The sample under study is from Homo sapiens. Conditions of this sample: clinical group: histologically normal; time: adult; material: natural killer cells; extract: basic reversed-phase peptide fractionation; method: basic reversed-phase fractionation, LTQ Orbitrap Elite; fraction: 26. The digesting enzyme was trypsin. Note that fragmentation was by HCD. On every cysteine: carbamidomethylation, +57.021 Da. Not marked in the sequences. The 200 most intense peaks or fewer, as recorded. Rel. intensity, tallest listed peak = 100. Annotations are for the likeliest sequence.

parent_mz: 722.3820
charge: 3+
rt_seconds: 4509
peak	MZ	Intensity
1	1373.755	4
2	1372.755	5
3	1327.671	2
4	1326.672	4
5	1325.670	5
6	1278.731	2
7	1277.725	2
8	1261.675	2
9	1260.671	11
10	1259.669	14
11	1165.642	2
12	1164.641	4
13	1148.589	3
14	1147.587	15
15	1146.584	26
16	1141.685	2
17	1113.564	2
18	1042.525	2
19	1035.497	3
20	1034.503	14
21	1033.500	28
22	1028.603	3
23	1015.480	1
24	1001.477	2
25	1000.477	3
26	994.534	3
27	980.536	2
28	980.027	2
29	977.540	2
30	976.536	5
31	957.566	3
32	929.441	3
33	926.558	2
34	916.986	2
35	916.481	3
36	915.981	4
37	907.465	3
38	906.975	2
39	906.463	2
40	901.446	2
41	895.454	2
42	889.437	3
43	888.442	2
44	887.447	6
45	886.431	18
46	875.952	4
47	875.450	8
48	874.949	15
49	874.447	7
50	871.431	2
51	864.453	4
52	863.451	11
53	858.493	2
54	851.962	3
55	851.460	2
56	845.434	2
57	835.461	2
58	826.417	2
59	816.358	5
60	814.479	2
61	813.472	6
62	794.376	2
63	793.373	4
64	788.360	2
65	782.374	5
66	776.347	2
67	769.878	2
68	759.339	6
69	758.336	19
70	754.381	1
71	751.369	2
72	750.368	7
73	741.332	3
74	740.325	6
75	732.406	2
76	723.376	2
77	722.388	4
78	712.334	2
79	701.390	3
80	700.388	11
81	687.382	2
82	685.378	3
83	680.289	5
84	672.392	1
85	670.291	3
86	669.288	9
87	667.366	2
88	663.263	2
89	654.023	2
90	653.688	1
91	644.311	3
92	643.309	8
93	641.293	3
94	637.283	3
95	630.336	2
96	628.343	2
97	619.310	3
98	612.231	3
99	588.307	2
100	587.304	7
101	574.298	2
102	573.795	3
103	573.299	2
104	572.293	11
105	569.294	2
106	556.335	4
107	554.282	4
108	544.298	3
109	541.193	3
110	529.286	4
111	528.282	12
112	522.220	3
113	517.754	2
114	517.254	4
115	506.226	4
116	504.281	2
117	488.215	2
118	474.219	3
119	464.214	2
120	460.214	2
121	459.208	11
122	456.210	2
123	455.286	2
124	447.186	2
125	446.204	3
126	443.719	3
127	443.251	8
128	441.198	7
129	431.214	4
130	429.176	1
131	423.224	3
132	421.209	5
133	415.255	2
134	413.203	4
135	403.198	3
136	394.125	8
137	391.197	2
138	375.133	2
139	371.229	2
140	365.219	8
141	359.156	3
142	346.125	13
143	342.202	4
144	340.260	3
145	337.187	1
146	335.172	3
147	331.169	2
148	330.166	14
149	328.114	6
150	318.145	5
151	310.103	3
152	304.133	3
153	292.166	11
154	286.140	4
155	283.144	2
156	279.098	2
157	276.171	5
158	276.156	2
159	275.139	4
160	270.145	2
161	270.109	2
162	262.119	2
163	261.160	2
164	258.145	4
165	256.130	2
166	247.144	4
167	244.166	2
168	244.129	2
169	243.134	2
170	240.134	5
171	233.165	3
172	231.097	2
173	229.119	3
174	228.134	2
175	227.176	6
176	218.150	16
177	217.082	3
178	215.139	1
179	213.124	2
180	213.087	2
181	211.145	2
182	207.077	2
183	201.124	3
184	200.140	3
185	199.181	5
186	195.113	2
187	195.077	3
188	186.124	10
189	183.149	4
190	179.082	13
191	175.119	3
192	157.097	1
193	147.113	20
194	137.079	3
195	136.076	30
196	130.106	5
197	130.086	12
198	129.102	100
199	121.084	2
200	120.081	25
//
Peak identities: [(120.081, "imm(F)"), (121.084, "imm(F) M+1"), (129.102, "y1-H2O+"), (130.086, "y1-NH3+"), (130.106, "y1-H2O+ M+1"), (136.076, "imm(Y)"), (137.079, "imm(Y) M+1"), (147.113, "y1+"), (179.082, "a1+"), (200.140, "y2-H2O+"), (201.124, "y2-NH3+"), (207.077, "b1+"), (218.150, "y2+"), (256.130, "y4-NH3++"), (318.145, "b2-NH3+"), (328.114, "ETD-H2O internal"), (330.166, "TDL internal"), (331.169, "TDL internal M+1"), (335.172, "b2+"), (340.260, "LLI internal"), (342.202, "DLL internal"), (346.125, "ETD internal"), (359.156, "KDD internal"), (365.219, "y3+"), (391.197, "FKD internal"), (394.125, "DDY internal"), (443.251, "TDLL internal"), (443.719, "y7++"), (446.204, "b3-H2O+"), (447.186, "b3-NH3+"), (455.286, "DLLI internal"), (459.208, "ETDL internal"), (460.214, "ETDL internal M+1"), (464.214, "b3+"), (474.219, "KETD internal"), (504.281, "LFKD internal"), (506.226, "FKDD internal"), (517.254, "y8++"), (517.754, "y8++ M+1"), (522.220, "KDDY internal"), (528.282, "y4+"), (529.286, "y4+ M+1"), (541.193, "DDYF internal"), (573.795, "y9++"), (574.298, "y9++ M+1"), (630.336, "y10++"), (643.309, "y5+"), (644.311, "y5+ M+1"), (653.688, "y16+++"), (654.023, "y16+++ M+1"), (663.263, "b5-NH3+"), (680.289, "b5+"), (740.325, "y6-H2O+"), (741.332, "y6-H2O+ M+1"), (758.336, "y6+"), (759.339, "y6+ M+1"), (776.347, "b6-NH3+"), (793.373, "b6+"), (794.376, "b6+ M+1"), (851.460, "y14++"), (851.962, "y14++ M+1"), (886.431, "y7+"), (889.437, "b7-NH3+"), (906.463, "b7+"), (907.465, "y15-NH3++"), (915.981, "y15++"), (916.481, "y15++ M+1"), (916.986, "y15++ M+2"), (980.027, "y16++"), (980.536, "y16++ M+1"), (1015.480, "y8-H2O+"), (1033.500, "y8+"), (1034.503, "y8+ M+1"), (1035.497, "y8+ M+2"), (1146.584, "y9+"), (1147.587, "y9+ M+1"), (1148.589, "y9+ M+2"), (1259.669, "y10+"), (1260.671, "y10+ M+1"), (1261.675, "y10+ M+2"), (1372.755, "y11+"), (1373.755, "y11+ M+1")]
Best match: [Carbamyl]-YKETDLLILFKDDYFAK
Confidence: 99%
Mods: carbamylation on the N-terminus
Formula: C103H153N21O30
Matched intensity: 61%
Protein match: Lupus La protein (SSB, P05455)
Organism: Homo sapiens